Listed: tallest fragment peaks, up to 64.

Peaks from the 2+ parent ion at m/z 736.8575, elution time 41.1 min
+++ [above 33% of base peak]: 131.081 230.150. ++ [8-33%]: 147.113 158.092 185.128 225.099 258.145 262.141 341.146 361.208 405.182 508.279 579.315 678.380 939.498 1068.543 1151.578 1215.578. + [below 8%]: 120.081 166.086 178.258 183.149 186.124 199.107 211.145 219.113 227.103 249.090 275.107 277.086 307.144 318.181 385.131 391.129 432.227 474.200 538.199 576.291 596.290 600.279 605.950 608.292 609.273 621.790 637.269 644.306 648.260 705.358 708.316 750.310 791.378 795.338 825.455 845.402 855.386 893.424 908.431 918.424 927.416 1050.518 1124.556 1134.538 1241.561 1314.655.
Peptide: [+57.0215]-TVM[+15.9949]ENFVAFVDK, probability 0.80; alternatively anything else, probability 0.20
Measured neutral mass: 1471.700 Da
Assignments:
147.113  y1
262.141  y2
361.208  y3
508.279  y4
579.315  y5
678.380  y6
825.455  y7
939.498  y8
1068.543  y9
1215.578  y10
608.292  y10++
1314.655  y11
258.145  b2
405.182  b3
795.338  b6
1050.518  y9-H2O
1151.578  y10-CH4SO
576.291  y10-CH4SO++
131.081  a1
230.150  a2
219.113  int. AF
249.090  int. M[+15.9949]E-CO
277.086  int. M[+15.9949]E
318.181  int. FVA
391.129  int. M[+15.9949]EN
432.227  int. NFVA
538.199  int. M[+15.9949]ENF
120.081  F immonium

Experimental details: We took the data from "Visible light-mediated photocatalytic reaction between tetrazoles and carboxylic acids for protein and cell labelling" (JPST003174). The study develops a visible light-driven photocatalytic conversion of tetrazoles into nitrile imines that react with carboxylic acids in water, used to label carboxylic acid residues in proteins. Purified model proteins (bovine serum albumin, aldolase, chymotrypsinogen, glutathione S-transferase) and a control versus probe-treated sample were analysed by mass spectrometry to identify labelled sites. Sample conditions: material: bovine serum albumin protein. For digestion, trypsin was used. Fragmentation was done with HCD.